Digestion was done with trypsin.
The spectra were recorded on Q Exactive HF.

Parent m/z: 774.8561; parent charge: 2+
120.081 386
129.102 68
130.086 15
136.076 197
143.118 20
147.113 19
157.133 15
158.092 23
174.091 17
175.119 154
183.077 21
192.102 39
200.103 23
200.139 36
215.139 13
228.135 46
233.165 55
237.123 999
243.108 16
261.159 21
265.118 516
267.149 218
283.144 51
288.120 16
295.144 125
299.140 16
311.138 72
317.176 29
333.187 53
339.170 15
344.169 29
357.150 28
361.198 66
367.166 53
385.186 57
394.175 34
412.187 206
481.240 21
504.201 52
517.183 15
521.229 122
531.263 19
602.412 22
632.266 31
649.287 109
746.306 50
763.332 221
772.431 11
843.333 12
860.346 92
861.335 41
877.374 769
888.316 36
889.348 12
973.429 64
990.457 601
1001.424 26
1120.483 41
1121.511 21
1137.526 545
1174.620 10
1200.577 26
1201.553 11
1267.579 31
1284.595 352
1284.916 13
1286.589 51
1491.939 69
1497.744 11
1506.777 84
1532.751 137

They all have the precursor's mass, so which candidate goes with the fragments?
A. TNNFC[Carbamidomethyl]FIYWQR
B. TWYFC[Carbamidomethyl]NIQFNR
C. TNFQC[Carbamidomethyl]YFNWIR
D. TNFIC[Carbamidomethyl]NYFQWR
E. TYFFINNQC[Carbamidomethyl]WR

E fits best. b and y ion matches: 1 for A, 1 for B, 1 for C, 2 for D and 11 for E.

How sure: very high
What each peak is: y1 175.119; y2 361.198; y3 521.229; y4 649.287; y5 763.332; y6 877.374; y7 990.457; y8 1137.526; y9 1284.595; b2 265.118; b3 412.187; y1-NH3 158.092; y2-NH3 344.169; y3-NH3 504.201; y4-NH3 632.266; y5-NH3 746.306; y6-NH3 860.346; y7-NH3 973.429; y9-NH3 1267.579; b3-H2O 394.175; a2 237.123; internal IN-CO 200.139; internal IN 228.135; internal FI-CO 233.165; internal NQ 243.108; internal FI 261.159; internal FF-CO 267.149; internal YF-CO 283.144; internal FF 295.144; internal YF 311.138; internal NNQ 357.150; internal NNQC[Carbamidomethyl] 517.183; immonium F 120.081; immonium Y 136.076